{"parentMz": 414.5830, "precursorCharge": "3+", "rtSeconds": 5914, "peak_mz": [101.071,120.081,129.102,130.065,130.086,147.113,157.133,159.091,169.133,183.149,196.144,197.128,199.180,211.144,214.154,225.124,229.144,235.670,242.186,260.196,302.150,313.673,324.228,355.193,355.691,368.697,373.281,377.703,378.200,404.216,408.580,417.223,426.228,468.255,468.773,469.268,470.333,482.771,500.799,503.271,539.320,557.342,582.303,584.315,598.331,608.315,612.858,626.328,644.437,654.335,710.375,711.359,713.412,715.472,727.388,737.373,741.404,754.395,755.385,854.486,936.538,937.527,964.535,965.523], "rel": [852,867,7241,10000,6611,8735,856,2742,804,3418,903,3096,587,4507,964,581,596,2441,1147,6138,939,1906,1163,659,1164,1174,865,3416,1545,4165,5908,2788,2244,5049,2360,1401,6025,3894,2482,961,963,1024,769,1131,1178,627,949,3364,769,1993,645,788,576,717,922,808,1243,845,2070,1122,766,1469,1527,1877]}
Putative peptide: QLSRWTPIIK
Est. probability: 99%
Mods: none
Chemical formula: C58H96N16O14
Calculated monoisotopic mass: 1240.7292 Da
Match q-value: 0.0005
Protein: Syntaxin-binding protein 1 (STXBP1, P61764)
Protein's organism: Homo sapiens
Precursor neutral mass: 1240.727 Da
Residues whose order the peaks leave open: S3-T6
Peaks accounted for: a(1) 101.07; y(1)-H2O 129.10; y(1)-NH3 130.09; y(1) 147.11; immonium W 159.09; int. PI-CO 183.15; int. PI 211.14; a(2) 214.15; b(2)-NH3 225.12; y(4)++ 235.67; y(2)-H2O 242.19; y(2) 260.20; int. PII 324.23; y(3) 373.28; b(6)-H2O++ 377.70; p-H2O+++ 408.58; b(7)-H2O++ 426.23; b(4)-NH3 468.26; y(4) 470.33; b(8)-H2O++ 482.77; y(8)++ 500.80; y(9)++ 557.34; b(5)-NH3 654.34; b(6)-H2O 754.40; b(6)-NH3 755.39; b(8)-H2O 964.54; b(8)-NH3 965.52

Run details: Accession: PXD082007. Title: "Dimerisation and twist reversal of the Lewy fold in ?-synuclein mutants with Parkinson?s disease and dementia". Taxonomy: Homo sapiens. Sample details: material: brain; extract: sarkosyl-insoluble fraction; method: label-free LC-MS/MS, Q Exactive Plus. Proteins were cut into peptides with trypsin. Precursors were fragmented using HCD.